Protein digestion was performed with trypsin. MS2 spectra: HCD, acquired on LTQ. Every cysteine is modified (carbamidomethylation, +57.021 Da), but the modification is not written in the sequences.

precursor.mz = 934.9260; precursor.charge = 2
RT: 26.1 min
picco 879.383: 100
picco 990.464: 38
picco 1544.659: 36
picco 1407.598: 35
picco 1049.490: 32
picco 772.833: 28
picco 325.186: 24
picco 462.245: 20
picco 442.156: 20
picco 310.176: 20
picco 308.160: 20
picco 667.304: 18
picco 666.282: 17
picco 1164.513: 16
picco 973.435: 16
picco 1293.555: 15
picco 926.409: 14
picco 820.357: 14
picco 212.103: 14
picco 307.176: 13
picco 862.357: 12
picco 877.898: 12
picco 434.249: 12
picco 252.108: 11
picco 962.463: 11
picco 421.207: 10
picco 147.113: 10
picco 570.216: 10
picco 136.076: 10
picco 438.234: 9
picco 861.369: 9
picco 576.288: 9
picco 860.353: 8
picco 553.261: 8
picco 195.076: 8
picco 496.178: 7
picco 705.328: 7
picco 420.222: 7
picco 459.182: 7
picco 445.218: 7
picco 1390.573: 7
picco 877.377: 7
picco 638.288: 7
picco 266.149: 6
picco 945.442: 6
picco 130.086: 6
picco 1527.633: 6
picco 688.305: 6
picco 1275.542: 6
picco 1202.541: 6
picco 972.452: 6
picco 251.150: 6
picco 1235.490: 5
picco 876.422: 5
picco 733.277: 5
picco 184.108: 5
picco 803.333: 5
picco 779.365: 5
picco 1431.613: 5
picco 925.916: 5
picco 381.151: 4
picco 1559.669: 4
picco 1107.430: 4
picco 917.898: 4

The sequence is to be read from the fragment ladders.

At charge 2+, a precursor m/z of 934.9260 gives a neutral mass of 1867.837 Da.

y ions read from the C-terminal end; the starting point is water plus a proton (19.018):
y1 147.113: +128.095 = K
y2 310.176: +163.063 = Y
y3 438.234: +128.058 = Q
y4 553.261: +115.027 = D
y5 667.304: +114.043 = N
y7 879.383: +212.079 = a gap that may be D + P (this step gives no order)
y9 1049.490: +170.107 = a gap that may be A + V, or G + L/I (this step gives no order)
y10 1164.513: +115.023 = D
y11 1293.555: +129.042 = E
y12 1407.598: +114.043 = N
y13 1544.659: +137.061 = H
How far from the last y ion to MH+? 324.19 = a gap, not read here

We read the b series from the N-terminus, starting from a proton (1.007):
b2 212.103: +211.096 = a gap that may be N + P (this step gives no order)
b3 325.186: +113.083 = L/I
b4 462.245: +137.059 = H
b5 576.288: +114.043 = N
b6 705.328: +129.040 = E
b7 820.357: +115.029 = D
b8 877.377: +57.020 = G
b9 990.464: +113.087 = L/I
b11 1202.541: +212.077 = a gap that may be D + P (this step gives no order)
b13 1431.613: +229.072 = a gap that may be D + N (this step gives no order)
b14 1559.669: +128.056 = Q
Final b -> MH+ less water: 291.17 = a gap that may be K + Y (this step gives no order)

Sequence with mass gaps: [211.096]LHNEDGL[212.077]NDQYK. L stands for leucine or isoleucine, which have the same mass.

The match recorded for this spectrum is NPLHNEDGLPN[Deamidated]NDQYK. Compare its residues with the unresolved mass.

211.096 = NP (calculated 211.096)
212.077 = PN[Deamidated] (calculated 212.080)
The peptide's calculated mass is 1867.834 Da.

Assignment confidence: 95%
Ions assigned: [(130.086, "y1-NH3+"), (136.076, "imm. Y"), (147.113, "y1+"), (184.108, "a2+"), (195.076, "b2-NH3+"), (212.103, "b2+"), (251.150, "internal LH"), (252.108, "internal HN"), (307.176, "b3-H2O+"), (308.160, "b3-NH3+"), (310.176, "y2+"), (325.186, "b3+"), (381.151, "internal HNE"), (420.222, "y3-H2O+"), (421.207, "y3-NH3+"), (434.249, "a4+"), (438.234, "y3+"), (442.156, "internal PN[Deamidated]ND"), (445.218, "b4-NH3+"), (462.245, "b4+"), (496.178, "internal HNED"), (553.261, "y4+"), (570.216, "internal PN[Deamidated]NDQ"), (576.288, "b5+"), (667.304, "y5+"), (688.305, "b6-NH3+"), (705.328, "b6+"), (733.277, "internal PN[Deamidated]NDQY"), (772.833, "y13++"), (803.333, "b7-NH3+"), (820.357, "b7+"), (860.353, "b8-NH3+"), (861.369, "y7-H2O+"), (862.357, "y7-NH3+"), (877.377, "b8+"), (877.898, "y15++"), (879.383, "y7+"), (925.916, "prec-H2O++"), (926.409, "prec-NH3++"), (962.463, "a9+"), (972.452, "b9-H2O+"), (973.435, "b9-NH3+"), (990.464, "b9+"), (1049.490, "y9+"), (1164.513, "y10+"), (1202.541, "b11+"), (1275.542, "y11-H2O+"), (1293.555, "y11+"), (1390.573, "y12-NH3+"), (1407.598, "y12+"), (1431.613, "b13+"), (1527.633, "y13-NH3+"), (1544.659, "y13+"), (1559.669, "b14+")]